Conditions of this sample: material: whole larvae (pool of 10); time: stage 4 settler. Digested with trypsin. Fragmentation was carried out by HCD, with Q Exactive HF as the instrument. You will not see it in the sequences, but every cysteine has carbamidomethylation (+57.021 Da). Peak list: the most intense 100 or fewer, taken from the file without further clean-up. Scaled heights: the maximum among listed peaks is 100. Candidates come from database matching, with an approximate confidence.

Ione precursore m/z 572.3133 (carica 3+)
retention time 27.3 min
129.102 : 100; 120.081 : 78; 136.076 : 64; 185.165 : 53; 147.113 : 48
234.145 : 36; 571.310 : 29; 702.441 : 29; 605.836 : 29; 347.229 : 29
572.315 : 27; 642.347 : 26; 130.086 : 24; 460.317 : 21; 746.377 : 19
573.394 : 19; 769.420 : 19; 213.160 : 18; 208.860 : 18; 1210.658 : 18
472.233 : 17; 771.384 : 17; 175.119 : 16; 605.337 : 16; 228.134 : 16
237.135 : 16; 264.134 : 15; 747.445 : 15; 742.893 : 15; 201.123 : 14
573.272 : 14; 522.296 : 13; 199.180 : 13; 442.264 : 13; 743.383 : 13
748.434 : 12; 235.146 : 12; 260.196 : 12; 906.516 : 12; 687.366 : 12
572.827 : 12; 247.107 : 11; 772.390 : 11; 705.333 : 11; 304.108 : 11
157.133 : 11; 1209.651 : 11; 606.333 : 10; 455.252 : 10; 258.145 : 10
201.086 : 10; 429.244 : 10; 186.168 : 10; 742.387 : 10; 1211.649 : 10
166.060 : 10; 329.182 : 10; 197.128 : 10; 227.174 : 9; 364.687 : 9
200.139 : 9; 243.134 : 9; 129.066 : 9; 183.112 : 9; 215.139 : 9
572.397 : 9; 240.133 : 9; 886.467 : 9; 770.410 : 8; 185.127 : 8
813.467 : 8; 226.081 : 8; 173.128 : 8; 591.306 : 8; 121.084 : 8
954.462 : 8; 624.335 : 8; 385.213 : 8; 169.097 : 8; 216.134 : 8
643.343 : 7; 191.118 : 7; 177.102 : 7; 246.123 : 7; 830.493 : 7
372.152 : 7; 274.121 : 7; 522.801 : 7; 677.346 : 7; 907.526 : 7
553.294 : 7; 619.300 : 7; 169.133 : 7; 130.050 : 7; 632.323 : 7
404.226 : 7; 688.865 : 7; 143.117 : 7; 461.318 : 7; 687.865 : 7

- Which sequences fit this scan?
  - KEALEAENQELLLSK, 99%

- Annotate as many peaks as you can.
  129.102,y1-18
130.086,y1-17
147.113,y1
216.134,y2-18
234.145,y2
235.146,y2 iso1
240.133,b2-18
258.145,b2
329.182,b3
347.229,y3
372.152,internal-ENQ
442.264,b4
460.317,y4
461.318,y4 iso1
553.294,b5-18
572.315,parent^3+
619.300,b11-18^2+
624.335,b6-18
642.347,b6
702.441,y6
771.384,b7
772.390,b7 iso1
813.467,y7-17
830.493,y7